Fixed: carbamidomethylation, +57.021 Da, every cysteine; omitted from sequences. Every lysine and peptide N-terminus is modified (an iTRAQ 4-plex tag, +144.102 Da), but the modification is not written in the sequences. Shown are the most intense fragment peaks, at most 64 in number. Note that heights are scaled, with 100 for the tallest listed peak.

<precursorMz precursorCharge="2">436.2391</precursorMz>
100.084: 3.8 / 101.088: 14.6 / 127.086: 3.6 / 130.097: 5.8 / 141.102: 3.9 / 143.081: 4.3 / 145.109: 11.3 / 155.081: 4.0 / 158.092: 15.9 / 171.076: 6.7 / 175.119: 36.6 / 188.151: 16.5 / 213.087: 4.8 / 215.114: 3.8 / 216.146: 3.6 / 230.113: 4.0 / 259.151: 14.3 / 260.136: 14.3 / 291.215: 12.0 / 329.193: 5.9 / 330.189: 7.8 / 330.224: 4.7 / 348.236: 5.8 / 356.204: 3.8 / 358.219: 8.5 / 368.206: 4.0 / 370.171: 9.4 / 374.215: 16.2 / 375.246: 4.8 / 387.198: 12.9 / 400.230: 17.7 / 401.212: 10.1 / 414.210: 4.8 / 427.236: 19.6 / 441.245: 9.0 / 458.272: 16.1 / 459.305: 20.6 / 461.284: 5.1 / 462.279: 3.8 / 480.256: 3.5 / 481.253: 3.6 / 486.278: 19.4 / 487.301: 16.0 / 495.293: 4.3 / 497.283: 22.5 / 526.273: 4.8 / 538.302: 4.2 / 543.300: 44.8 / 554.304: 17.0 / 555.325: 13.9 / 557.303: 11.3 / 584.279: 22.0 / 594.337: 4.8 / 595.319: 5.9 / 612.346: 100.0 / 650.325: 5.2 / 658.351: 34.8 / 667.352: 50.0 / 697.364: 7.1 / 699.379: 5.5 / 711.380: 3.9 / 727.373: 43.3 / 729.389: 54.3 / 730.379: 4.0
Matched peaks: 175.119 y1, 458.272 y4, 555.325 y5, 612.346 y6, 260.136 b1, 414.210 b3, 584.279 b5, 697.364 b6, 158.092 y1-NH3, 441.245 y4-NH3, 538.302 y5-NH3, 595.319 y6-NH3, 427.236 p-H2O^2+, 145.109 tag ion
Best candidate: DGPP(ox)GLR
Estimated confidence: moderate

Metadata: Sample from Homo sapiens. Protease: trypsin. Fragmentation: HCD; instrument: LTQ Orbitrap.